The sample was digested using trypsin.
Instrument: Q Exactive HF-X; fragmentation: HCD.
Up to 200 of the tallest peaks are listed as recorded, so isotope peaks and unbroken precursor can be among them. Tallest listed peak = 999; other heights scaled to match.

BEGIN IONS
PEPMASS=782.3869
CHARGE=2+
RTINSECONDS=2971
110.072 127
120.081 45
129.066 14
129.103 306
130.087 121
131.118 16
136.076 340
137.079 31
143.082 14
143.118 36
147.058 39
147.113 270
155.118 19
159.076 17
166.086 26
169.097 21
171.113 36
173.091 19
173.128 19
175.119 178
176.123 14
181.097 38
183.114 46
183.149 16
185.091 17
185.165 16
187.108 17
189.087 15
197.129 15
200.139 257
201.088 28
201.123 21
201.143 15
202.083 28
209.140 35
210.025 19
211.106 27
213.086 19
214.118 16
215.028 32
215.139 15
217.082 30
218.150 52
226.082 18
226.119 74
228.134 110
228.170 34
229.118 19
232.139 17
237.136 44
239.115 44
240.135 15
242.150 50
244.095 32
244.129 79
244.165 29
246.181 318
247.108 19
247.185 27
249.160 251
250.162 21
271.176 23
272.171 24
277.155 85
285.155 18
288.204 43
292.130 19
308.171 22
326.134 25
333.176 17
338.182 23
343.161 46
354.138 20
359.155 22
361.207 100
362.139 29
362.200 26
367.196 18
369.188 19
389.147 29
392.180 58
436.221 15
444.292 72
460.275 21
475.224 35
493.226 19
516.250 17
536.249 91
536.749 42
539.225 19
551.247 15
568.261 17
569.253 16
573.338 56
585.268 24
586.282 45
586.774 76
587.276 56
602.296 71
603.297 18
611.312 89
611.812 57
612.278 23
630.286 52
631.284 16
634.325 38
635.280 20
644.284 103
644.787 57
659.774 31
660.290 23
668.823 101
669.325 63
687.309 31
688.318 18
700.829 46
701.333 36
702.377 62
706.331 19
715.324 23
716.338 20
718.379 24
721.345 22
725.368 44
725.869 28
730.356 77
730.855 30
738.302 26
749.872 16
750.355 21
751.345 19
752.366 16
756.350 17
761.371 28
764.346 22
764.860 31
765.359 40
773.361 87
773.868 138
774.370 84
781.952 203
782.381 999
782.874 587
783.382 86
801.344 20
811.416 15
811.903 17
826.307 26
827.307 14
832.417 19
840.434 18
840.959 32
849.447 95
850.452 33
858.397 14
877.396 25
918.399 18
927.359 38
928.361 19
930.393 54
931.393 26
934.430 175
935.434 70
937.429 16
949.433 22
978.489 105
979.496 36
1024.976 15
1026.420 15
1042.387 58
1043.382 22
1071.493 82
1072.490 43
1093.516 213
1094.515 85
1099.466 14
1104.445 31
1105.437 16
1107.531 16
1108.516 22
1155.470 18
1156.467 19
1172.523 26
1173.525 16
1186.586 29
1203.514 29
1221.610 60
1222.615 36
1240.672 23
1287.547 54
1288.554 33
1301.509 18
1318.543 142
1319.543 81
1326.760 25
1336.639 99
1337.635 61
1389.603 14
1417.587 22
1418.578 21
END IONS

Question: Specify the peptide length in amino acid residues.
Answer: Its length is 13 residues.

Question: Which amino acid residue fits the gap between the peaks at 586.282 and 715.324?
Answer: Between the peaks lies a gap of 129.042, matching glutamate (E), for which the residue mass is 129.043.

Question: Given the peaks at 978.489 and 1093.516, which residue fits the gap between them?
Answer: Gap 115.027: aspartate (D), residue mass 115.027.

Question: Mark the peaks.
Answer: 175.12 -> y1 +R; 288.20 -> y2 +I; 444.29 -> y4 +GV; 573.34 -> y5 +E; 702.38 -> y6 +E; 849.45 -> y7 +F; 978.49 -> y8 +E; 1093.52 -> y9 +D; 1221.61 -> y10 +K; 611.31 -> y10²⁺; 1336.64 -> y11 +D; 668.82 -> y11²⁺; 725.37 -> y12²⁺ +L; 228.13 -> b2 +NL; 343.16 -> b3 +D; 586.28 -> b5 +KD; 715.32 -> b6 +E; 271.18 -> y2-NH3; 832.42 -> y7-NH3; 211.11 -> b2-NH3; 326.13 -> b3-NH3; 569.25 -> b5-NH3; 200.14 -> a2; 773.87 -> prec-NH3²⁺; 782.38 -> prec²⁺; 359.16 -> internal-DKD; 120.08 -> imm. F; 176.12 -> y1+i; 201.14 -> a2+i; 611.81 -> y10²⁺+i; 669.33 -> y11²⁺+i; 725.87 -> y12²⁺+i; 774.37 -> prec-NH3²⁺+i; 850.45 -> y7+i; 979.50 -> y8+i; 1094.52 -> y9+i; 1222.62 -> y10+i; 1337.64 -> y11+i

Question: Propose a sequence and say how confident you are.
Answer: NLDKDEFEEGVIR 0.99